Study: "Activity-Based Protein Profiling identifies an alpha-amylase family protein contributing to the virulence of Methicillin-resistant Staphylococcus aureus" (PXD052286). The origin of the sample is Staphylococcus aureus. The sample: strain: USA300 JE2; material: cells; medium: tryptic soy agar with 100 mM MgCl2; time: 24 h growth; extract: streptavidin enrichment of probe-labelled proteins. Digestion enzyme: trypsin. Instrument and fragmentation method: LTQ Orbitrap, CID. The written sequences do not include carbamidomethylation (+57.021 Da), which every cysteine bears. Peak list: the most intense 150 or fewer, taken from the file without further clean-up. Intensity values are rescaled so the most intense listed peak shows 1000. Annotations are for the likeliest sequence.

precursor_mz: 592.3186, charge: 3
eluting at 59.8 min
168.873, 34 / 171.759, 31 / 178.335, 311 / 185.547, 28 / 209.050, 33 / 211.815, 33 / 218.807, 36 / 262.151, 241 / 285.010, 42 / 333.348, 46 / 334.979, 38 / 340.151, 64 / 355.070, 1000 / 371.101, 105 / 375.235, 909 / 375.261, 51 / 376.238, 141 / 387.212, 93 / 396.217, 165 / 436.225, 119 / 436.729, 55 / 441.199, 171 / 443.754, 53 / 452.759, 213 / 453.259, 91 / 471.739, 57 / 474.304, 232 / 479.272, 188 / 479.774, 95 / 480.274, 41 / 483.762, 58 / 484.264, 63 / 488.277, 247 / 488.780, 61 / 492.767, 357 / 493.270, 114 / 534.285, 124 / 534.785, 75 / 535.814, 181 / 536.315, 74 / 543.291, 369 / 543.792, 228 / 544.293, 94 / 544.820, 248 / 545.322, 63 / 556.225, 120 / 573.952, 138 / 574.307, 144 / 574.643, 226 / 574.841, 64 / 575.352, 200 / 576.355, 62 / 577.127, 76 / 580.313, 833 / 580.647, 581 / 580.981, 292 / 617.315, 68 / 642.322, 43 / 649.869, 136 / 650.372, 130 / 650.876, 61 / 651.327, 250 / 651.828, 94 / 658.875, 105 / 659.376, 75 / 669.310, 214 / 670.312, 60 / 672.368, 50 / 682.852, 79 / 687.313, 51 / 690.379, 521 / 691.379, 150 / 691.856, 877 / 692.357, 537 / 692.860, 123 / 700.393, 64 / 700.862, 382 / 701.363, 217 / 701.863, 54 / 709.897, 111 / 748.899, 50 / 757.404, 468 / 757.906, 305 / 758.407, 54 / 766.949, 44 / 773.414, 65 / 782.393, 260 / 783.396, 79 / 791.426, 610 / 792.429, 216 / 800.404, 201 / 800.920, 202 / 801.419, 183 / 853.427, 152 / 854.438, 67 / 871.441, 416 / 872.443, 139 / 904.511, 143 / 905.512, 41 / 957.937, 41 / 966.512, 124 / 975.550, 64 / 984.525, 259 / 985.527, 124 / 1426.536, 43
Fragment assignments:
m/z 262.15: y2
m/z 340.15: b3-H2O
m/z 375.24: y3
m/z 376.24: y3 isotope
m/z 387.21: y7-H2O^2
m/z 396.22: y7^2
m/z 441.20: b4-H2O
m/z 443.75: y8-H2O^2
m/z 452.76: y8^2
m/z 453.26: y8^2 isotope
m/z 474.30: y4
m/z 479.27: y9-H2O^2
m/z 479.77: y9-H2O^2 isotope
m/z 480.27: y9-H2O^2 2nd isotope
m/z 488.28: y9^2
m/z 488.78: y9^2 isotope
m/z 535.81: y10-H2O^2
m/z 536.32: y10-H2O^2 isotope
m/z 544.82: y10^2
m/z 545.32: y10^2 isotope
m/z 556.23: b5-H2O
m/z 575.35: y5
m/z 576.36: y5 isotope
m/z 649.87: y12-H2O^2
m/z 650.37: y12-H2O^2 isotope
m/z 650.88: y12-H2O^2 2nd isotope
m/z 658.88: y12^2
m/z 659.38: y12^2 isotope
m/z 669.31: b6-H2O
m/z 670.31: b6-H2O isotope
m/z 672.37: y6-H2O
m/z 687.31: b6
m/z 690.38: y6
m/z 691.38: y6 isotope
m/z 700.39: y13-H2O^2
m/z 773.41: y7-H2O
m/z 782.39: b7-H2O
m/z 783.40: b7-H2O isotope
m/z 791.43: y7
m/z 792.43: y7 isotope
m/z 800.40: b7
m/z 853.43: b8-H2O
m/z 871.44: b8
m/z 872.44: b8 isotope
m/z 904.51: y8
m/z 905.51: y8 isotope
m/z 966.51: b9-H2O
m/z 975.55: y9
m/z 984.53: b9
m/z 985.53: b9 isotope
Top candidate: EDLTDLLAITDTVISR
Confidence: 99%
Mods: none; Formula: C76H131N19O29; Monoisotopic mass: 1773.9360 Da; Mass error: -1.1 ppm; Share of listed intensity explained: 45%; Cleavages seen: 10 of 15; Taxon: Staphylococcus aureus; Measured neutral mass: 1773.934 Da